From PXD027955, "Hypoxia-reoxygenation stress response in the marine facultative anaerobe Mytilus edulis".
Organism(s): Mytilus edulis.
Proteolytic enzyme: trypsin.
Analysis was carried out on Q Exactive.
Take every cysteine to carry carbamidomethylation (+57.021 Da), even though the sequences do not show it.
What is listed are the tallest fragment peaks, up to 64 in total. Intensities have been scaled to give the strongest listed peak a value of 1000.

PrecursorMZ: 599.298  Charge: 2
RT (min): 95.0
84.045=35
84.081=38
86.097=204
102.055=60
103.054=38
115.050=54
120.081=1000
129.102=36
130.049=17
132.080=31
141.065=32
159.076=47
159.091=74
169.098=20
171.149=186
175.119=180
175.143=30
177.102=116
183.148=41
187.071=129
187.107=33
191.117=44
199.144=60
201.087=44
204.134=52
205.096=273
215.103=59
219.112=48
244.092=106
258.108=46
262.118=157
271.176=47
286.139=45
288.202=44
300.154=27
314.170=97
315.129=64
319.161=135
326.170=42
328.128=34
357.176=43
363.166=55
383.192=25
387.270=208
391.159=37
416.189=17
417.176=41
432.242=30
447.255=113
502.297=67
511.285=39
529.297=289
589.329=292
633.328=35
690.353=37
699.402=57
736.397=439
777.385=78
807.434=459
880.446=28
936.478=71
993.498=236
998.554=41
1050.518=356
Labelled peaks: 84.045 -> E-H2O immonium | 86.097 -> L/I immonium | 102.055 -> E immonium | 115.050 -> int GG | 120.081 -> F immonium | 159.076 -> int GE-CO | 175.119 -> y1 | 177.102 -> a2 | 187.071 -> int GE | 187.107 -> int DV-CO | 191.117 -> int AF-CO | 201.087 -> int EA | 205.096 -> b2 | 215.103 -> int DV | 219.112 -> int AF | 244.092 -> int GGE | 258.108 -> int GEA | 262.118 -> b3 | 271.176 -> y2-NH3 | 288.202 -> y2 | 315.129 -> int GGEA | 363.166 -> a4 | 387.270 -> y3 | 391.159 -> b4 | 502.297 -> y4 | 589.329 -> y5 | 736.397 -> y6 | 807.434 -> y7 | 936.478 -> y8 | 993.498 -> y9 | 1050.518 -> y10
Hits: {"FGGEAFSDVLR": "firm, 99%"}
Modified residues: none | Molecular formula: C54H80N14O17 | Calculated monoisotopic mass: 1196.5826 Da | Backbone bonds with an ion: 10 of 10 | From protein: E1.1.1.30 (MEDL_7977, A0A8S3QE46) | Species: Mytilus edulis
Apparently also in the isolation window: VVDALGIPIDGK (2+, m/z 598.85): 199.144 -> b2 | 204.134 -> y2 | 314.170 -> b3 | 319.161 -> y3 | 432.242 -> y4 | 529.297 -> y5 | 699.402 -> y7 | 998.554 -> y10